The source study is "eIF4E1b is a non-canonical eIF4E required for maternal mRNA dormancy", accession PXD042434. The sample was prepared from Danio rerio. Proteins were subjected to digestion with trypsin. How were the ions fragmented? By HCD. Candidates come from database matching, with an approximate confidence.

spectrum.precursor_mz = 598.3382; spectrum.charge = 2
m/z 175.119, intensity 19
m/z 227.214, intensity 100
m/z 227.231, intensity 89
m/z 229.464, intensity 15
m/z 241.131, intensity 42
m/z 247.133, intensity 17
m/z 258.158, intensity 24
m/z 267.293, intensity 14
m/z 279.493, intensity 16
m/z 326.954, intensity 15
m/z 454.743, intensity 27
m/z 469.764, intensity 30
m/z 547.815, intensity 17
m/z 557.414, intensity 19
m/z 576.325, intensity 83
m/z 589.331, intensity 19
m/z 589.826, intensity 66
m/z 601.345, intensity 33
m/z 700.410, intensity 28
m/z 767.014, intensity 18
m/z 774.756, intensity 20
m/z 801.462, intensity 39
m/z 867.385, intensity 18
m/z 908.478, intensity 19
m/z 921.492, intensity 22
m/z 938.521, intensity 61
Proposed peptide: TRHTVGQQIR
Confidence: 0.99
Monoisotopic mass: 1194.6582 Da; Bond coverage: 7 of 9; Source protein: F-box only protein 21 (fbxo21, A0A8N7T7V0); Taxon: Danio rerio; Neutral mass: 1194.662 Da; Order not shown by the fragments: G6-Q8
Annotation:
589.826	p-NH3^2
938.521	y8
241.131	b2-NH3
801.462	y7
601.345	y5
469.764	y8^2
700.410	y6
454.743	b8^2
258.158	b2
921.492	y8-NH3
175.119	y1
589.331	p-H2O^2
908.478	b8
547.815	y9^2